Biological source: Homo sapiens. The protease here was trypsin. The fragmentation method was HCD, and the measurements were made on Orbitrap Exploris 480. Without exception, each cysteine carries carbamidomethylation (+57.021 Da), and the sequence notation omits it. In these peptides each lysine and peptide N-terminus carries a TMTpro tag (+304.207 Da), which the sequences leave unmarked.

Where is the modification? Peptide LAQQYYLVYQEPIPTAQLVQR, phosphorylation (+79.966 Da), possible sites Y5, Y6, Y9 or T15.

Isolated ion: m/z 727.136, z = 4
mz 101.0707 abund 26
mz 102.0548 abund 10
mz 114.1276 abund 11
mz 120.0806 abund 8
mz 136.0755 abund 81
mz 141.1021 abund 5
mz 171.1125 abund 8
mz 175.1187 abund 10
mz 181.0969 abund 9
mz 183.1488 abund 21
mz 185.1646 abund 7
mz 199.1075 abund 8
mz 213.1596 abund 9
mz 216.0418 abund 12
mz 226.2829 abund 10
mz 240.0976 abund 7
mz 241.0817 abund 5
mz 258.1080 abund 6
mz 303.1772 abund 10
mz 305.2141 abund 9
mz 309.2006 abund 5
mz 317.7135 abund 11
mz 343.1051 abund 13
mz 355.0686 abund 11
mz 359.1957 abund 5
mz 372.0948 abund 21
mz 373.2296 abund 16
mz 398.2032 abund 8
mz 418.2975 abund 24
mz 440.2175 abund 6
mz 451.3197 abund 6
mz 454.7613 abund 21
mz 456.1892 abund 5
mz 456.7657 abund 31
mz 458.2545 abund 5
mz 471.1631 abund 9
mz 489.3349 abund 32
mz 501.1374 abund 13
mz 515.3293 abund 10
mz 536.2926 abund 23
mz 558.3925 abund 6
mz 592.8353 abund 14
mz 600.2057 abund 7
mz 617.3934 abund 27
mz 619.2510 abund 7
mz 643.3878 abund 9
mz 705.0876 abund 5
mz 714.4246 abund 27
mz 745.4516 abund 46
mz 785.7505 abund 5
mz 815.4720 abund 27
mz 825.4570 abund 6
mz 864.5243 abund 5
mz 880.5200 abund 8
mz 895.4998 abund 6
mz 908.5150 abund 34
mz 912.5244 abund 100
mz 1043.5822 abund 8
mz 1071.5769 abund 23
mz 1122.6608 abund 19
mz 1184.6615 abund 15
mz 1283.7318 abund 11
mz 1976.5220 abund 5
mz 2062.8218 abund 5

Site = Y9; peptide = LAQQYYLVY(ph)QEPIPTAQLVQR. The ions b6 at 1071.5769, b7 at 1184.6615 and b8 at 1283.7318 fit Y9 and not Y6. The site that agrees with b5 at 908.5150, b6 at 1071.5769 and b7 at 1184.6615 is Y9 and not Y5. For y8^2+ at 456.7657, y7 at 815.4720 and y8 at 912.5244, Y9 gives a match and placement on T15 gives none.

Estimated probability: 99%
Assignments:
immonium Q 101.0707
immonium E 102.0548
immonium Y 136.0755
internal PT-CO 171.1125
y1 175.1187
internal PT-H2O 181.0969
internal LV-CO 185.1646
internal PT 199.1075
internal LV 213.1596
immonium Y(ph) 216.0418
internal QE-H2O 240.0976
internal QE 258.1080
y2 303.1772
tag ion 305.2141
internal VY(ph) 343.1051
internal Y(ph)Q 372.0948
internal PTAQ 398.2032
b1 418.2975
internal YYL 440.2175
internal LVY(ph) 456.1892
y8^2+ 456.7657
internal VY(ph)Q 471.1631
b2 489.3349
internal Y(ph)QE 501.1374
y4 515.3293
internal VY(ph)QE 600.2057
b3 617.3934
internal YLVY(ph) 619.2510
y5 643.3878
y6 714.4246
b4 745.4516
y7 815.4720
a5 880.5200
y8-NH3 895.4998
b5 908.5150
y8 912.5244
a6 1043.5822
b6 1071.5769
y10 1122.6608
b7 1184.6615
b8 1283.7318